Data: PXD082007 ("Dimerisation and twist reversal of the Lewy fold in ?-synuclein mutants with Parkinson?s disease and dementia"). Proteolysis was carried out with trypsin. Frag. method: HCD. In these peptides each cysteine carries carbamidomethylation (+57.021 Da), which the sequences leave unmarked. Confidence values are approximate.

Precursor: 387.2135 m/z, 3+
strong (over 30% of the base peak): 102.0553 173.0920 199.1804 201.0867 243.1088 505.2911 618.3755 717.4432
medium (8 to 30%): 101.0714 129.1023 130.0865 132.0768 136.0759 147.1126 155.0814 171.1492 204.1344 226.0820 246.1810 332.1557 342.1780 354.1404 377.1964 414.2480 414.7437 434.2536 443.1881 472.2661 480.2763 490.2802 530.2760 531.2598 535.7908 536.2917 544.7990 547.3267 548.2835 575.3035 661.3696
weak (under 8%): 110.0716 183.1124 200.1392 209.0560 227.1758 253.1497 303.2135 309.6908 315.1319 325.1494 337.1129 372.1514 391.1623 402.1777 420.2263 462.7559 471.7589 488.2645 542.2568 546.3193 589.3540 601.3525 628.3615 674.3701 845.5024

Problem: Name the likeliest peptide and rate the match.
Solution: AENQVLAMRK
Certainty: very high

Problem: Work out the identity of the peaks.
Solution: 147.1126 = y1, 303.2135 = y2, 434.2536 = y3, 505.2911 = y4, 253.1497 = y4++, 618.3755 = y5, 309.6908 = y5++, 717.4432 = y6, 845.5024 = y7, 480.2763 = y8++, 544.7990 = y9++, 201.0867 = b2, 315.1319 = b3, 443.1881 = b4, 542.2568 = b5, 129.1023 = y1-H2O, 130.0865 = y1-NH3, 488.2645 = y4-NH3, 601.3525 = y5-NH3, 414.7437 = y7-NH3++, 471.7589 = y8-NH3++, 535.7908 = y9-H2O++, 173.0920 = a2, 243.1088 = int(NQ), 342.1780 = int(NQV), 354.1404 = int(ENQ-H2O), 372.1514 = int(ENQ), 472.2661 = int(LAMR), 101.0714 = imm. Q, 102.0553 = imm. E, 536.2917 = y9-H2O++ isotope